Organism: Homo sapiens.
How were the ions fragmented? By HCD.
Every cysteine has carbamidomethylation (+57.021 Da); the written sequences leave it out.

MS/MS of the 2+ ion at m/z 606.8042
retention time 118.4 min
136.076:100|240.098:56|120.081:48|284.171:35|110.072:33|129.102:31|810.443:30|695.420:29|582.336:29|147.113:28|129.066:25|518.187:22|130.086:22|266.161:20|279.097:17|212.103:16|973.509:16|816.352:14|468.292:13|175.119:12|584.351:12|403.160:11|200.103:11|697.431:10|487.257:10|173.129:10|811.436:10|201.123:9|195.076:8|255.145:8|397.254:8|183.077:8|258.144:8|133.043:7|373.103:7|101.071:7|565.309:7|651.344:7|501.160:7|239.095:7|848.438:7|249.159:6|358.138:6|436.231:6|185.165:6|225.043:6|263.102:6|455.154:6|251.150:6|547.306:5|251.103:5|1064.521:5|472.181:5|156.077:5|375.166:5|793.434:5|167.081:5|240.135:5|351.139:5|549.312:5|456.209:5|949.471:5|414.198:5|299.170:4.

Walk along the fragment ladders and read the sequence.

The neutral mass calculated from the precursor m/z 606.8042 and charge 2+ is 1211.594 Da.

y ladder (C-terminus first), start = water + proton (19.018):
y1 147.113: +128.095 = K
y2 284.171: +137.058 = H
y3 397.254: +113.083 = L/I
y4 468.292: +71.038 = A
y5 582.336: +114.044 = N
y6 695.420: +113.084 = L/I
y7 810.443: +115.023 = D
y8 973.509: +163.066 = Y
Remaining mass between the last y ion and MH+: 239.09 = unidentified residues

The b series goes from the N-terminus, and its starting value is a proton (1.007):
b ion 240.098: +239.091 = unidentified residues
b ion 403.160: +163.062 = Y
b ion 518.187: +115.027 = D
b ion 816.352: +298.165 = unidentified residues
From the last b ion to the whole peptide (MH+, less water): 378.24 = unidentified residues

Sequence with mass gaps: {239.091}YDLNALHK. I and L are not distinguished.

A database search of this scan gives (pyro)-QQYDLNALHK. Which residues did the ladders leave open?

(pyro)-QQ accounts for the 239.091 gap (calc. 239.091).
Peptide mass: 1211.593 Da (calculated).

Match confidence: 0.99
Explained peaks:
y1: 147.113
y2: 284.171
y3: 397.254
y4: 468.292
y5: 582.336
y6: 695.420
y7: 810.443
y8: 973.509
y8^2: 487.257
b2: 240.098
b3: 403.160
b4: 518.187
b7: 816.352
y1-H2O: 129.102
y1-NH3: 130.086
y2-H2O: 266.161
y5-NH3: 565.309
b4-NH3: 501.160
a2: 212.103
a3: 375.166
int(YD-CO): 251.103
int(LH): 251.150
int(YD): 279.097
int(LNA): 299.170
int(DLNA): 414.198
int(NALH): 436.231
Imm-Q: 101.071
Imm-H: 110.072
Imm-Y: 136.076